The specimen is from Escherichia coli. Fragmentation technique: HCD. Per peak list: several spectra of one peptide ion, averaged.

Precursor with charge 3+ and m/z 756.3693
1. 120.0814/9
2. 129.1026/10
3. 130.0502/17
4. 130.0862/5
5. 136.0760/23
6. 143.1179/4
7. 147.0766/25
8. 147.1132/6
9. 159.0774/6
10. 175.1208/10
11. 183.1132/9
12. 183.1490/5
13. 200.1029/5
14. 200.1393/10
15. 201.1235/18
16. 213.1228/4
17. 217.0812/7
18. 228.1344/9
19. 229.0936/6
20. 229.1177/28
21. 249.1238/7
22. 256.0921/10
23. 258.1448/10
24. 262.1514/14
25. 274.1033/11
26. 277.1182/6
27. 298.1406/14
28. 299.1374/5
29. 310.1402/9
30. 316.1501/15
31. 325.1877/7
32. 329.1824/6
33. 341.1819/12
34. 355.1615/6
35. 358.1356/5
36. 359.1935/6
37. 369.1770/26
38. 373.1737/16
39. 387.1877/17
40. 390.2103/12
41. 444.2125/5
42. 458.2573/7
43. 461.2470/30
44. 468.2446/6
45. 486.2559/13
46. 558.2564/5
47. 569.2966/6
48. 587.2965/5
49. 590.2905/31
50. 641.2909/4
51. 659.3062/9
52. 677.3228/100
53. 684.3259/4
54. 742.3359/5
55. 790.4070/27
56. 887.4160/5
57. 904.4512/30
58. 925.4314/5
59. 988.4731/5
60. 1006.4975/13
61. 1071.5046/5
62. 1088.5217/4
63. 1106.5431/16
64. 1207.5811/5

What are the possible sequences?
LSSAVTNLN[Methylthio]NTTTNLSEAQSR (99%)

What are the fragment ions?
677.3228 is y6; 590.2905 is y5; 461.2470 is y4; 904.4512 is y8; 790.4070 is y7; 201.1235 is b2; 1106.5431 is y10; 262.1514 is y2; 390.2103 is y3; 341.1819 is b4-H2O; 175.1208 is y1; 258.1448 is int. SAV; 200.1393 is int. NL-CO; 228.1344 is int. NL; 183.1132 is b2-H2O; 659.3062 is y6-H2O; 458.2573 is b5; 217.0812 is int. SE; 159.0774 is int. SA; 329.1824 is int. TNL; 359.1935 is b4; 887.4160 is y8-NH3; 444.2125 is int. NLSE; 988.4731 is y9-NH3; 200.1029 is int. AQ

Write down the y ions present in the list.
y1, y2, y3, y4, y5, y6, y7, y8 and y10.

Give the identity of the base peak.
m/z 677.3228 is y6: the last 6 residues (SEAQSR), charge 1+.

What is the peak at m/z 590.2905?
m/z 590.2905 corresponds to y5, i.e. the last 5 residues (EAQSR), charge 1+.

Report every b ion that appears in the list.
b2, b4 and b5.